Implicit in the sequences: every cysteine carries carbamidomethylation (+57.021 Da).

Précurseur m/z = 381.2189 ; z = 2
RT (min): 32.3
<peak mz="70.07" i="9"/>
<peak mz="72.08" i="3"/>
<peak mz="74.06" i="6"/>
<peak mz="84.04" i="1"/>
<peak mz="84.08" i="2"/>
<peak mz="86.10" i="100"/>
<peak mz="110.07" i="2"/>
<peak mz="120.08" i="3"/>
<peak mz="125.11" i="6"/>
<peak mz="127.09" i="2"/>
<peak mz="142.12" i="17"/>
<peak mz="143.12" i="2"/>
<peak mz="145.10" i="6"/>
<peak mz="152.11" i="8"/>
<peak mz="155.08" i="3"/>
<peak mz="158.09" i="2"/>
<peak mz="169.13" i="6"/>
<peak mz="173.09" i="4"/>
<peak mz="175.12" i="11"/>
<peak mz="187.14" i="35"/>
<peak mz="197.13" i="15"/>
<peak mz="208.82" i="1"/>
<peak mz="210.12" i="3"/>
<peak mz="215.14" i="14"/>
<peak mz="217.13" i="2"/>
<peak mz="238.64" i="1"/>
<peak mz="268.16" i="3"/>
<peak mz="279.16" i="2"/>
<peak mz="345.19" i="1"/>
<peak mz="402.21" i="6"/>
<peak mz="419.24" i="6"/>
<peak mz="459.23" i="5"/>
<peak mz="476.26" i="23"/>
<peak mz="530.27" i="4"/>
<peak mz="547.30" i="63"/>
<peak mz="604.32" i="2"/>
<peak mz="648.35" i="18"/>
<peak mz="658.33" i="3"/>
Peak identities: y1 +R 175.12; y3 +PF 419.24; y4 +G 476.26; y4^2 238.64; y5 +A 547.30; y6 +T 648.35; b2 +LT 215.14; y1-NH3 158.09; y3-NH3 402.21; y4-NH3 459.23; y5-NH3 530.27; b2-H2O 197.13; b3-H2O 268.16; a2 187.14; internal-GP-CO 127.09; internal-TA-CO 145.10; internal-GP 155.08; internal-TA 173.09; imm P 70.07; imm T 74.06; imm L/I 86.10; imm F 120.08
Best hit: LTAGPFR (confidence 0.99)
PTMs: none
Elemental formula: C35H56N10O9
Calculated mass: 760.4232 Da
Intensity explained: 85%
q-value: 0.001
From protein: 5-methyltetrahydropteroyltriglutamate-homocysteine S-methyltransferase (RAM_26780, A0A9R0P042)
Location: 98-104
Taxon: Amycolatopsis mediterranei
Order not fixed by the main ion series: P5-F6

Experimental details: The sample was taken from Amycolatopsis mediterranei S699. Recorded for this sample: material: cells. The protease used was trypsin. MS used: Q Exactive.